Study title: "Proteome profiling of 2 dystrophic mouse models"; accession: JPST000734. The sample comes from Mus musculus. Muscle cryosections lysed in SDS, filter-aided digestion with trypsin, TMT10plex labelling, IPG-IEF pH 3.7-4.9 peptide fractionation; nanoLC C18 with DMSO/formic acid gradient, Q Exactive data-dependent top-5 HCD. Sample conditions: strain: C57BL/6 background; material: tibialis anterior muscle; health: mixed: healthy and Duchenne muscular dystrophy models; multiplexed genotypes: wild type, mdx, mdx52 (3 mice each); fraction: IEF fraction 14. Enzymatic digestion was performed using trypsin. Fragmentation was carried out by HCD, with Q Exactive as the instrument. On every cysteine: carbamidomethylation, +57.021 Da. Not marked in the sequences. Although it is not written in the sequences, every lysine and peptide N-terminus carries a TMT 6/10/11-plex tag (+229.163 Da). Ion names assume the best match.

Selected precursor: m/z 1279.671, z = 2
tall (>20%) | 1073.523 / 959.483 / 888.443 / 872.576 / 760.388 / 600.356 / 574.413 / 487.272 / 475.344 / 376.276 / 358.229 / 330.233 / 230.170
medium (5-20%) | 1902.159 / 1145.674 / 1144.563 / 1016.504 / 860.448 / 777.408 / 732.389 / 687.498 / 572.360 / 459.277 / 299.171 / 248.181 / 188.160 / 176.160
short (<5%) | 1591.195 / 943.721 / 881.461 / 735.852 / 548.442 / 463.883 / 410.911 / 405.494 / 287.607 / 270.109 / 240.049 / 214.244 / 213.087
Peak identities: 376.276 y1, 230.170 cleaved tag, 487.272 b2, 475.344 y2, 358.229 b1, 600.356 b3, 888.443 b5, 872.576 y6, 574.413 y3, 959.483 b6, 330.233 a1, 1073.523 b8, 760.388 b4, 1016.504 b7, 572.360 a3, 1144.563 b9, 860.448 a5, 732.389 a4, 1145.674 y9, 459.277 a2, 687.498 y4, 299.171 internal GQL, 270.109 internal GPD, 213.087 internal PD
Proposed sequence: QELCQAGGAGPDGTDGQLVVK
Certainty: 0.99
Modified residues: only the fixed ones | Monoisotopic mass: 2557.3212 Da | Explained intensity: 90% | Backbone bonds with an ion: 15 of 20 | From protein: Retinol dehydrogenase 14 (Rdh14, Q9ERI6) | Position in protein: 90-110 | Taxon: Mus musculus | Order not shown by the fragments: G10-D12, G13-D15, G16-Q17